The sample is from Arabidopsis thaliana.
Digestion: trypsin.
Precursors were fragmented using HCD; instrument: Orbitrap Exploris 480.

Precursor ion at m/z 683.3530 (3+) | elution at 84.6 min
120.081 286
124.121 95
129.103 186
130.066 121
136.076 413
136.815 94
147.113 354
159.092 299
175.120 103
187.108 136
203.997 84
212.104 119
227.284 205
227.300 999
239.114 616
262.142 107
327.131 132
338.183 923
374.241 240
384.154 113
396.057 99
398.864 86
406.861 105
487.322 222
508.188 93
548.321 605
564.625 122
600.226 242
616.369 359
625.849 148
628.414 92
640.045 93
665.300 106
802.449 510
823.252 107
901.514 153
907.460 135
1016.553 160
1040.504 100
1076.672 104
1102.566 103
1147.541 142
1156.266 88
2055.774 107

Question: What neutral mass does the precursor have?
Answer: Using (m/z − 1.00728) × 3, the mass is 2047.037 Da.

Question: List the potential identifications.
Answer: THVPIPNDGTDVWEINLK, 99%

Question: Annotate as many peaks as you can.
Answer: [(147.113, "y1"), (374.241, "y3"), (487.322, "y4"), (616.369, "y5"), (802.449, "y6"), (901.514, "y7"), (1016.553, "y8"), (239.114, "b2"), (338.183, "b3"), (548.321, "b5"), (1147.541, "b11"), (129.103, "y1-H2O"), (212.104, "int(PN)"), (327.131, "int(PND)"), (384.154, "int(PNDG)"), (600.226, "int(PNDGTD)"), (159.092, "imm. W")]

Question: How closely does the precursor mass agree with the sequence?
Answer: The m/z should be 683.3531 in theory, so the error is -0.1 ppm.

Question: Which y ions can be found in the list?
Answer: y1, y3, y4, y5, y6, y7 and y8.